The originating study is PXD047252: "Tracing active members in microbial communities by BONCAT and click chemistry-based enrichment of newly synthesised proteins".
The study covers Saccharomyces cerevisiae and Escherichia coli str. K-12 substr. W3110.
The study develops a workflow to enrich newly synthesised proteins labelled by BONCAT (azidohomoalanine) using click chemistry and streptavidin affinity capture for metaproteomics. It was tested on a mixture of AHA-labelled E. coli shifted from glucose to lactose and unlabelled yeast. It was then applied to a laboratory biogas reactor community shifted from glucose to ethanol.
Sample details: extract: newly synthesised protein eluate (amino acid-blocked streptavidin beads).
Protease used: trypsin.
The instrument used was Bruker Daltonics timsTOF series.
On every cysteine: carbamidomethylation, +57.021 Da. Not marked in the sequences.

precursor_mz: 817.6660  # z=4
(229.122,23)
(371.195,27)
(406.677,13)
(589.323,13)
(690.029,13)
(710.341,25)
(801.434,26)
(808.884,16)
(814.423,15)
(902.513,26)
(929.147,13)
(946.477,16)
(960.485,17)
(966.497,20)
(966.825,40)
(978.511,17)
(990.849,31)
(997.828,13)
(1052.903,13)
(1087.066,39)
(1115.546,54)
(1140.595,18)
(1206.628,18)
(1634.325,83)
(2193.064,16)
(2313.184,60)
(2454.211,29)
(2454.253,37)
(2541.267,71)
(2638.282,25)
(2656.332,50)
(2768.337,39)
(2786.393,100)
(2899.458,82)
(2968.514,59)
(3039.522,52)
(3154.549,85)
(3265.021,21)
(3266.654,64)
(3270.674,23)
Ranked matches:
1. LDAALQDEVAASEGFLKQPAGKDFAFAGSSVK 0.90
Mods: none; Molecular formula: C146H227N37O48; Calculated mass: 3266.6459 Da; Error: -3.4 ppm; Explained intensity: 45%; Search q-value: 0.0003; Source protein: Lysine/arginine/ornithine-binding periplasmic protein (argT, P09551); Precursor neutral mass: 3266.635 Da; Order not shown by the fragments: L5-Q6, A10-K32
Identified fragments:
(229.122,23) b2+
(371.195,27) b4+
(406.677,13) ?
(589.323,13) ?
(690.029,13) ?
(710.341,25) b7-NH3+
(801.434,26) ?
(808.884,16) ?
(814.423,15) ?
(902.513,26) ?
(929.147,13) ?
(946.477,16) ?
(960.485,17) ?
(966.497,20) y28+++
(966.825,40) y28+++ isotope
(978.511,17) ?
(990.849,31) ?
(997.828,13) ?
(1052.903,13) ?
(1087.066,39) ?
(1115.546,54) ?
(1140.595,18) ?
(1206.628,18) y24++
(1634.325,83) prec++
(2193.064,16) ?
(2313.184,60) y23+
(2454.211,29) ?
(2454.253,37) ?
(2541.267,71) y25+
(2638.282,25) y26-H2O+
(2656.332,50) y26+
(2768.337,39) ?
(2786.393,100) ?
(2899.458,82) ?
(2968.514,59) y29+
(3039.522,52) y30+
(3154.549,85) y31+
(3265.021,21) ?
(3266.654,64) ?
(3270.674,23) ?